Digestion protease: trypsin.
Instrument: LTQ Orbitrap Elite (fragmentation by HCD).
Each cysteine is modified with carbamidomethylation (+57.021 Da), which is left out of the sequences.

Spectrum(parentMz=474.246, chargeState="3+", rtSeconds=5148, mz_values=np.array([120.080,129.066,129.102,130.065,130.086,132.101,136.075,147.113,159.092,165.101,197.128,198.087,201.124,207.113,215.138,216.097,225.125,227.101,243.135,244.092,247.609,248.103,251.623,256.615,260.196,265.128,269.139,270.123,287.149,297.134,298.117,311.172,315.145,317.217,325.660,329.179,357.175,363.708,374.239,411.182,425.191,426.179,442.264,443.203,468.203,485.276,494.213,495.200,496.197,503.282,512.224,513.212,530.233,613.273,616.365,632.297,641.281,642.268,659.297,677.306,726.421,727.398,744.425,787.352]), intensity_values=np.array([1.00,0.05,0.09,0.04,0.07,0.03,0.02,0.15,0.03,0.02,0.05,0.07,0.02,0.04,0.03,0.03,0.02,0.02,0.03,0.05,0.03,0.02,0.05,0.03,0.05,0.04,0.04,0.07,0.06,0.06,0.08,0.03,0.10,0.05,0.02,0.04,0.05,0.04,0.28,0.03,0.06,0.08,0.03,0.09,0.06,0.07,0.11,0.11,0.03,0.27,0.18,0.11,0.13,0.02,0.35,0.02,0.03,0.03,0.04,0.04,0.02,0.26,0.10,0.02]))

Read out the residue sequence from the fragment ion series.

The neutral mass is 1419.716 Da for the 3+ precursor at m/z 474.246.

y series, reading in from the C-terminus, initial value water plus a proton (19.018):
y1 147.113: +128.095 = K
y2 260.196: +113.083 = L/I
y3 317.217: +57.021 = G
y4 374.239: +57.022 = G
y5 503.282: +129.043 = E
y6 616.365: +113.083 = L/I
y7 744.425: +128.060 = Q
Spacing between the final y ion and MH+: 676.30 = a gap of unknown composition

b series read N-terminus first; origin at a proton (1.007):
b2 315.145: +314.138 = possibly Q + W
b3 443.203: +128.058 = Q
b4 530.233: +87.030 = S
b5 677.306: +147.073 = F

Together the steps give [314.138 Da]QSFQLEGGLK, with each open stretch written as its mass. L stands for leucine or isoleucine, which have the same mass.

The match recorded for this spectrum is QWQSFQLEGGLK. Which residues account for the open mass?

The gap of 314.138 is QW, calculated 314.138.
Calculated mass 1419.715 Da; observed 1419.716 Da.

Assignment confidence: 99%
Assignments:
ion	m/z
y1	147.113
y2	260.196
y3	317.217
y4	374.239
y5	503.282
y6	616.365
y7	744.425
b2	315.145
b3	443.203
b4	530.233
b5	677.306
y1-H2O	129.102
y1-NH3	130.086
y5-H2O	485.276
y7-NH3	727.398
y7-H2O++	363.708
b2-H2O	297.134
b2-NH3	298.117
b3-H2O	425.191
b3-NH3	426.179
b4-H2O	512.224
b4-NH3	513.212
b5-H2O	659.297
b6-H2O	787.352
a2	287.149
int QS-H2O	198.087
int LE-CO	215.138
int QS	216.097
int LE-H2O	225.125
int LE	243.135
int EGG	244.092
int LEGG	357.175
imm F	120.080
imm W	159.092